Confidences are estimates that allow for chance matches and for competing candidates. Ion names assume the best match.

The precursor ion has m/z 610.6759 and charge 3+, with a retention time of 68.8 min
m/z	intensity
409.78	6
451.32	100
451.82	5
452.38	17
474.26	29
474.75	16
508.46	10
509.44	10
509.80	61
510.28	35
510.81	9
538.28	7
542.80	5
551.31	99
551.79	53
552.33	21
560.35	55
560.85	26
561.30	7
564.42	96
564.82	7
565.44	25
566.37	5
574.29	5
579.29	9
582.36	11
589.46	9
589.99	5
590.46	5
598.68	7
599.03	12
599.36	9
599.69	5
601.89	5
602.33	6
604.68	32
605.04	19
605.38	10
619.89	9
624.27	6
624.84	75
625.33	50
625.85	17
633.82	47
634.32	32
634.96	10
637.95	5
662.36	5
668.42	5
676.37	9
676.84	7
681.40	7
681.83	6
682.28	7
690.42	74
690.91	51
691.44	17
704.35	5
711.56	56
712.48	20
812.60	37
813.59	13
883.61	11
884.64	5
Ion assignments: b4++ = 409.78, y1 = 451.32, b5++ = 474.26, b6++ = 509.80, b7++ = 560.35, y2 = 564.42, b2 = 589.46, prec-H2O+++ = 605.04, b8++ = 633.82, a3 = 676.37, b3 = 704.35, y3 = 711.56, y3 13C = 712.48, y4 = 812.60, y4 13C = 813.59, y5 = 883.61, y5 13C = 884.64
Leading candidate: [+304.2071]-FHDNEATFLK[+304.2071]
Certainty: high, 99%
Modified residues: a TMTpro tag on the N-terminus and a TMTpro tag on K10 | Chemical formula: C72[13C]14H130N16[15N]4O23 | Calculated mass: 1828.9969 Da | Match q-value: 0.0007 | Specificity: one end was not made by the enzyme

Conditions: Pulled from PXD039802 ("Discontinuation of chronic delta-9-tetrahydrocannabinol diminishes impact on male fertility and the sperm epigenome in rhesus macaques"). The sample comes from Macaca mulatta. Adult male rhesus macaques consumed daily THC edibles with stepwise dose increases, then stopped THC; each animal served as its own control. Seminal fluid was sampled before THC, at moderate and heavy THC doses, and after discontinuation, and compared by TMT quantitative proteomics. Experimental condition: run type: fraction series; material: seminal fluid; mixed conditions: pre-THC, moderate THC, heavy THC and post-discontinuation samples plus pooled reference. Digestion enzyme: trypsin. The instrument in this experiment was Orbitrap Fusion. Fragment m/z values are accurate only to about 0.5.